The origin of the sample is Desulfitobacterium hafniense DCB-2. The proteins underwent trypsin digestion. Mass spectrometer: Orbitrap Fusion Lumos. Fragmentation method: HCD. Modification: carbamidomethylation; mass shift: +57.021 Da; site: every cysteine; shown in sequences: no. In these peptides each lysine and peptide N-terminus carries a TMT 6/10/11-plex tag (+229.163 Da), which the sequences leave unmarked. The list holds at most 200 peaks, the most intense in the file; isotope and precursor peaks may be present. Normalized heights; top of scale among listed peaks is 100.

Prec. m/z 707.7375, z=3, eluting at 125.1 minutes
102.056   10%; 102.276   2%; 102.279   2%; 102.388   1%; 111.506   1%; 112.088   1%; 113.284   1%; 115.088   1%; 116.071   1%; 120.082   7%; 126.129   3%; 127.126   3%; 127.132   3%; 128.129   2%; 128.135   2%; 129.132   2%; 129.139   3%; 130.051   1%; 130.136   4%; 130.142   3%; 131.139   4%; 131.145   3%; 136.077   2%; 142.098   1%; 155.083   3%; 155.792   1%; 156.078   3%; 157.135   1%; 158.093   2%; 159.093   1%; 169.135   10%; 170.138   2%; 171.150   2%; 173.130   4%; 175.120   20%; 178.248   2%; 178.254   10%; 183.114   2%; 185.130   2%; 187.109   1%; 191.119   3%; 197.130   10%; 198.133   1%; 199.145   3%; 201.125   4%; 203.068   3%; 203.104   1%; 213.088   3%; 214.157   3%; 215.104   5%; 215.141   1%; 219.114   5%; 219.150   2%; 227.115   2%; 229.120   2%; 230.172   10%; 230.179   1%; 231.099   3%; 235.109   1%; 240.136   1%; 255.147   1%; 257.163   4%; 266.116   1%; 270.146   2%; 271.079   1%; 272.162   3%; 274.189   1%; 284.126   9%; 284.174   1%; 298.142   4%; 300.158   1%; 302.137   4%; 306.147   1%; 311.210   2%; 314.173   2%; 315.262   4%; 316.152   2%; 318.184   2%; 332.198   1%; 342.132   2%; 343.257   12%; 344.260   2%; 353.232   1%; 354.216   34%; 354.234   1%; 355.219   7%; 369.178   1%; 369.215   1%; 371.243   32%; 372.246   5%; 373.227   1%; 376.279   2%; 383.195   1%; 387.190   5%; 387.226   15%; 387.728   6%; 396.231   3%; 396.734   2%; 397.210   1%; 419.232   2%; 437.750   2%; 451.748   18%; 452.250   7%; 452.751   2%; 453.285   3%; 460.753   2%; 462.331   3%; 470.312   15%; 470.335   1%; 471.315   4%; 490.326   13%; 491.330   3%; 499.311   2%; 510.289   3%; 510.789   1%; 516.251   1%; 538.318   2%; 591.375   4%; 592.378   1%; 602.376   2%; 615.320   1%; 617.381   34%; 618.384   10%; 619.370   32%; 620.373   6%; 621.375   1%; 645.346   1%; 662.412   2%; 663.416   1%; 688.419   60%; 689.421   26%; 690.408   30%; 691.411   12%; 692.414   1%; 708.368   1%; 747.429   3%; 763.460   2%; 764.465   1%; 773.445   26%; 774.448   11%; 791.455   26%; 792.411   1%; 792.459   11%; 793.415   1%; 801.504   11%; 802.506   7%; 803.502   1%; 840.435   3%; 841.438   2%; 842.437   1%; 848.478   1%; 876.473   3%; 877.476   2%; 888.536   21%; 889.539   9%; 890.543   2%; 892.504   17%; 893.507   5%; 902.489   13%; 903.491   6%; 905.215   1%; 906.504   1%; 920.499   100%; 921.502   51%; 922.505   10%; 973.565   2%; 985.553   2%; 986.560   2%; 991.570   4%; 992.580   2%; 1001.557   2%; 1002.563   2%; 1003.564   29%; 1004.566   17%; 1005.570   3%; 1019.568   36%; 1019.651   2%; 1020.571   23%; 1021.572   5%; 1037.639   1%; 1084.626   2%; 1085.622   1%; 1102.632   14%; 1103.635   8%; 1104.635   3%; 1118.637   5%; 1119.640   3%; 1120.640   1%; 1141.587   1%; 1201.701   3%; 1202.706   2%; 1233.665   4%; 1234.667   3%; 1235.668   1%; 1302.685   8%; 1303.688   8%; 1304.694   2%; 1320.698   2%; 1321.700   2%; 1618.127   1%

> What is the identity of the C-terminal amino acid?
R = arginine.

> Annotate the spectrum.
- 175.120: y1
- 274.189: y2
- 371.243: y3
- 470.312: y4
- 617.381: y5
- 688.419: y6
- 801.504: y7
- 888.536: y8
- 1003.564: y9
- 1102.632: y10
- 1201.701: y11
- 343.257: b1
- 490.326: b2
- 619.370: b3
- 690.408: b4
- 791.455: b5
- 920.499: b6
- 1019.568: b7
- 1118.637: b8
- 1233.665: b9
- 1320.698: b10
- 158.093: y1-NH3
- 257.163: y2-NH3
- 353.232: y3-H2O
- 354.216: y3-NH3
- 453.285: y4-NH3
- 985.553: y9-H2O
- 1084.626: y10-H2O
- 773.445: b5-H2O
- 902.489: b6-H2O
- 1001.557: b7-H2O
- 1302.685: b10-H2O
- 315.262: a1
- 462.331: a2
- 591.375: a3
- 662.412: a4
- 763.460: a5
- 892.504: a6
- 991.570: a7
- 157.135: internal-IA-CO
- 169.135: internal-VP-CO
- 171.150: internal-VV-CO
- 173.130: internal-SI-CO
- 183.114: internal-SI-H2O
- 185.130: internal-IA
- 187.109: internal-VD-CO
- 191.119: internal-AF-CO
- 197.130: internal-VP
- 199.145: internal-VV
- 201.125: internal-SI
- 203.068: internal-DS
- 203.104: internal-TE-CO
- 213.088: internal-TE-H2O
- 215.104: internal-VD
- 219.114: internal-AF
- 229.120: internal-EV
- 231.099: internal-TE
- 272.162: internal-SIA
- 284.126: internal-EAT-H2O
- 298.142: internal-DSI-H2O
- 302.137: internal-EAT
- 314.173: internal-VVD
- 316.152: internal-DSI
- 318.184: internal-AFV
- 332.198: internal-IAF
- 387.190: internal-DSIA
- 419.232: internal-SIAF
- 102.056: imm E
- 112.088: imm R-NH3
- 120.082: imm F
- 230.172: cleaved tag
- 126.129: reporter
- 127.126: reporter
- 127.132: reporter
- 128.129: reporter
- 128.135: reporter
- 129.132: reporter
- 129.139: reporter
- 130.136: reporter
- 130.142: reporter
- 131.139: reporter
- 131.145: reporter
- 170.138: internal-VP-CO isotope
- 198.133: internal-VP isotope
- 344.260: b1 isotope
- 355.219: y3-NH3 isotope
- 372.246: y3 isotope
- 471.315: y4 isotope
- 491.330: b2 isotope
- 592.378: a3 isotope
- 618.384: y5 isotope
- 620.373: b3 isotope
- 621.375: b3 2nd isotope
- 663.416: a4 isotope
- 689.421: y6 isotope
- 691.411: b4 isotope
- 692.414: b4 2nd isotope
- 764.465: a5 isotope
- 774.448: b5-H2O isotope
- 792.459: b5 isotope
- 802.506: y7 isotope
- 889.539: y8 isotope
- 890.543: y8 2nd isotope
- 893.507: a6 isotope
- 903.491: b6-H2O isotope
- 921.502: b6 isotope
- 922.505: b6 2nd isotope
- 986.560: y9-H2O isotope
- 992.580: a7 isotope
- 1002.563: b7-H2O isotope
- 1004.566: y9 isotope
- 1005.570: y9 2nd isotope
- 1020.571: b7 isotope
- 1021.572: b7 2nd isotope
- 1085.622: y10-H2O isotope
- 1103.635: y10 isotope
- 1104.635: y10 2nd isotope
- 1119.640: b8 isotope
- 1120.640: b8 2nd isotope
- 1202.706: y11 isotope
- 1234.667: b9 isotope
- 1235.668: b9 2nd isotope
- 1303.688: b10-H2O isotope
- 1304.694: b10-H2O 2nd isotope
- 1321.700: b10 isotope

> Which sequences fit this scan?
LFEATEVVDSIAFVPVR [0.99]

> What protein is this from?
Transcriptional regulator, Crp/Fnr family (Dhaf_1507, B8FP34), residues 142 to 158.

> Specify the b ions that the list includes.
b1, b2, b3, b4, b5, b6, b7, b8, b9 and b10.

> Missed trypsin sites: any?
No missed sites.